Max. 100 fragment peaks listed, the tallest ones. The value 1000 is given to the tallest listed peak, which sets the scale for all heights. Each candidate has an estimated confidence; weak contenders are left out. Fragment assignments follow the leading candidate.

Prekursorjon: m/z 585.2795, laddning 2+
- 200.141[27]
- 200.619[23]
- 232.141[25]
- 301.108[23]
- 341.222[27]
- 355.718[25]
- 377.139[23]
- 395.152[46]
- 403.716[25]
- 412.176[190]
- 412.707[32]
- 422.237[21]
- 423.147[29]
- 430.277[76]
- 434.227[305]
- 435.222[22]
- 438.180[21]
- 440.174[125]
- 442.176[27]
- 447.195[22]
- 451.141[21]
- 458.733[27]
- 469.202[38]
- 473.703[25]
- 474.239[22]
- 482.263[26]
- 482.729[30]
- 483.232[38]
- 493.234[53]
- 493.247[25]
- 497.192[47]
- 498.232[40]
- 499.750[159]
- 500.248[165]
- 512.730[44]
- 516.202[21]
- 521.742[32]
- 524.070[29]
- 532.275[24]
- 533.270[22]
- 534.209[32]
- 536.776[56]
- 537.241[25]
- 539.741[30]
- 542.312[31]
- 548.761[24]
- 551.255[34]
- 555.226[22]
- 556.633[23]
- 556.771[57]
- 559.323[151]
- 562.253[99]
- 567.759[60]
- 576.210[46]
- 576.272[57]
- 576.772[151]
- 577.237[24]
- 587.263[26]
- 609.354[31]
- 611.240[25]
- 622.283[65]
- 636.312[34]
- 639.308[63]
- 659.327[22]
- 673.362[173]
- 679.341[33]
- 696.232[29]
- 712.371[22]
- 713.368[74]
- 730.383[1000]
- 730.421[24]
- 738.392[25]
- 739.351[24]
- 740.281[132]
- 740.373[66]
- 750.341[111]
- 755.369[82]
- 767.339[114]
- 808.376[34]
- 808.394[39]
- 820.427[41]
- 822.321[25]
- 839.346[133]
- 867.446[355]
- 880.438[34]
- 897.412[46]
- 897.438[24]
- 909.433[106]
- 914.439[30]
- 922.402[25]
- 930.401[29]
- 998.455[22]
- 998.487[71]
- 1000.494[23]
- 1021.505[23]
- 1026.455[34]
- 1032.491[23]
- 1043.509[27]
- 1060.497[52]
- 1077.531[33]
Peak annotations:
mz,ion
232.141,y2
412.176,a4
423.147,b4-NH3
430.277,y4
434.227,y8++
440.174,b4
469.202,a5
497.192,b5
499.750,y9++
500.248,y9++ isotope
556.771,y10++
559.323,y5
576.272,precursor-H2O++
576.772,precursor-NH3++
611.240,b6
673.362,y6
712.371,y7-H2O
713.368,y7-NH3
730.383,y7
740.281,b7
822.321,b8-NH3
839.346,b8
867.446,y8
998.487,y9
First choice: GNMHGNEVVGR
Chance of being right: 0.99
Intensity explained: 57%
Backbone bonds with an ion: 9 of 10
Specificity: one end was not made by the enzyme
Order not shown by the fragments: G10-R11

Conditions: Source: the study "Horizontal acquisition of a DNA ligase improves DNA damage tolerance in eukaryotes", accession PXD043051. Taxon: Adineta vaga. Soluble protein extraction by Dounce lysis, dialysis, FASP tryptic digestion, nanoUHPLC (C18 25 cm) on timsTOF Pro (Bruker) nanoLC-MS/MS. Sample details: material: whole animal soluble protein extract. Proteins were cut into peptides with trypsin. Acquisition instrument: timsTOF Pro.